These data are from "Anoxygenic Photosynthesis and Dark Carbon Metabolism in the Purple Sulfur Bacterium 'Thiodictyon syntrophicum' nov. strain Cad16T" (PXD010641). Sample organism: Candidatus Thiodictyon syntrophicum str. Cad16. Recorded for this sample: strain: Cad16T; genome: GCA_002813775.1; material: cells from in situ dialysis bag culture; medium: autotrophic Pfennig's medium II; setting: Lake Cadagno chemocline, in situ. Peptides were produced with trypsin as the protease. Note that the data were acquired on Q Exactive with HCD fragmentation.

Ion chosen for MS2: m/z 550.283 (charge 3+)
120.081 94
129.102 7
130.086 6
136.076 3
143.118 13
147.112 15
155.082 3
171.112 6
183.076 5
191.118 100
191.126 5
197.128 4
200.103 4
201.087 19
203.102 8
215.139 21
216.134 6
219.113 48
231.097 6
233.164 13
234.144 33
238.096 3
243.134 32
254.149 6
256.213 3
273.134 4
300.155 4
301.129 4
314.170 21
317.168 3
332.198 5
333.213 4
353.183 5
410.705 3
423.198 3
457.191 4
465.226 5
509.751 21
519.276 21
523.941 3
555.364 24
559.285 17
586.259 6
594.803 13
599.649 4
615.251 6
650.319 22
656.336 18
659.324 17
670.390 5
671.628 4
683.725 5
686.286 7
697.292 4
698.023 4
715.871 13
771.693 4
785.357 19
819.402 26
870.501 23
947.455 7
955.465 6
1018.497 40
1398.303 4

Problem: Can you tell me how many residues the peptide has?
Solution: A total of 15 residues.

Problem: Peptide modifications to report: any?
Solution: No, none.

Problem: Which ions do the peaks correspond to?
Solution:
  120.081 imm F
  129.102 y1-H2O+
  130.086 y1-NH3+
  136.076 imm Y
  143.118 internal-AV-CO
  147.112 y1+
  171.112 internal-AV
  183.076 internal-EA-H2O
  191.118 a2+
  200.103 internal-AQ
  201.087 internal-EA
  215.139 internal-IE-CO
  216.134 y2-H2O+
  219.113 b2+
  234.144 y2+
  243.134 internal-IE
  273.134 internal-YH-CO
  300.155 internal-EAV
  301.129 internal-YH
  314.170 internal-IEA
  332.198 b3+
  333.213 y3+
  423.198 internal-HDAV
  465.226 y8-H2O++
  509.751 y9++
  519.276 y5+
  559.285 y10++
  594.803 y11++
  650.319 y12-H2O++
  656.336 y6+
  659.324 y12++
  715.871 y13++
  819.402 y7+
  947.455 y8+
  1018.497 y9+

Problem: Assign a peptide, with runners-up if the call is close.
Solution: AFIEAVAQYHDAVSK, confident, 99%

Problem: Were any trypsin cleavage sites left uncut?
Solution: No.